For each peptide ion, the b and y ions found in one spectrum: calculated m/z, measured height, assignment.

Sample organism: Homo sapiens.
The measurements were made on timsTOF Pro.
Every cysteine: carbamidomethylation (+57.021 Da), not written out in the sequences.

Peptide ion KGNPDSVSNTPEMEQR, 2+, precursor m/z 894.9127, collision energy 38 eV
300.1666/40% (b(3)+)
512.2463/62% (b(5)+)
698.3468/100% (b(7)+)
785.3788/13% (b(8)+)
789.3560/48% (y(6)+)
1000.4694/39% (b(10)+)
1004.4466/35% (y(8)+)
1190.5470/30% (y(10)+)

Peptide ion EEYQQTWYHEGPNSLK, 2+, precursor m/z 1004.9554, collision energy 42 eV
550.2144/57% (b(4)+)
615.3461/98% (y(6)+)
678.2729/94% (b(5)+)
744.3887/74% (y(7)+)
779.3206/100% (b(6)+)
881.4476/40% (y(8)+)
1230.5902/23% (y(10)+)
1459.6964/19% (y(12)+)

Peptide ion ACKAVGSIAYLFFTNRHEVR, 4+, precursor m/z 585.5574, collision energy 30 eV
274.1874/85% (y(2)+)
403.2299/78% (y(3)+)
456.2439/54% (y(7)++)
511.2604/48% (b(10)++)
529.7781/83% (y(8)++)
530.2755/100% (b(5)+)
540.2889/35% (y(4)+)
641.3367/91% (b(12)++)
714.8708/15% (b(13)++)
765.3947/62% (b(14)++)
787.4131/35% (b(8)+)
911.4806/42% (y(7)+)
968.9962/95% (b(17)++)
1058.5490/81% (y(8)+)

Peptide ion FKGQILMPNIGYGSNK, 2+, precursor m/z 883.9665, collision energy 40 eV
261.1557/25% (y(2)+)
276.1707/33% (b(2)+)
333.1921/37% (b(3)+)
348.1877/19% (y(3)+)
405.2092/15% (y(4)+)
461.2507/42% (b(4)+)
568.2725/28% (y(5)+)
574.3348/75% (b(5)+)
625.2940/60% (y(6)+)
687.4188/55% (b(6)+)
738.3781/41% (y(7)+)
818.4593/54% (b(7)+)
852.4210/31% (y(8)+)
915.5121/7% (b(8)+)
949.4738/100% (y(9)+)
1029.5551/6% (b(9)+)
1080.5143/18% (y(10)+)
1193.5983/33% (y(11)+)
1199.6605/14% (b(11)+)
1306.6824/16% (y(12)+)
1491.7625/12% (y(14)+)

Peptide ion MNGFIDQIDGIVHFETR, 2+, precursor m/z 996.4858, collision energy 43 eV
276.1666/100% (y(2)+)
303.1122/28% (b(3)+)
405.2092/26% (y(3)+)
552.2776/59% (y(4)+)
563.2646/64% (b(5)+)
689.3365/33% (y(5)+)
958.5105/100% (y(8)+)
1073.5375/95% (y(9)+)
1186.6215/28% (y(10)+)
1204.5667/62% (b(11)+)

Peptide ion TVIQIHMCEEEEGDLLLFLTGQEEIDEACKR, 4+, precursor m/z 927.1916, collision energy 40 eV
201.1234/27% (b(2)+)
314.2074/53% (b(3)+)
332.1658/62% (y(5)++)
463.2446/29% (y(3)+)
492.2437/58% (b(8)++)
510.7426/67% (y(8)++)
534.2817/48% (y(4)+)
555.3501/15% (b(5)+)
575.2639/65% (y(9)++)
621.2863/79% (b(10)++)
663.3243/60% (y(5)+)
667.8039/51% (y(11)++)
685.8076/73% (b(11)++)
692.4090/28% (b(6)+)
718.3278/35% (y(12)++)
750.3289/39% (b(12)++)
774.8698/80% (y(13)++)
778.3512/63% (y(6)+)
778.8396/48% (b(13)++)
836.3531/78% (b(14)++)
848.4040/93% (y(14)++)
892.8951/24% (b(15)++)
904.9460/100% (y(15)++)
949.4371/67% (b(16)++)
961.4880/64% (y(16)++)
983.4801/11% (b(8)+)
1005.9792/46% (b(17)++)
1018.0301/39% (y(17)++)
1020.4778/44% (y(8)+)
1075.5436/46% (y(18)++)
1104.0543/48% (y(19)++)
1149.5205/63% (y(9)+)
1168.5756/73% (y(20)++)
1186.5792/35% (b(20)++)
1297.6182/64% (y(22)++)
1334.6005/65% (y(11)+)
1435.6482/33% (y(12)+)

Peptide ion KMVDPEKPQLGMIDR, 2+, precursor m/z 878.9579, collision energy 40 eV
359.2112/41% (b(3)+)
474.2381/100% (b(4)+)
534.2704/24% (y(4)+)
571.2908/25% (b(5)+)
700.3334/21% (b(6)+)
704.3760/51% (y(6)+)
828.4284/62% (b(7)+)
929.4873/25% (y(8)+)
1057.5823/51% (y(9)+)
1283.6776/23% (y(11)+)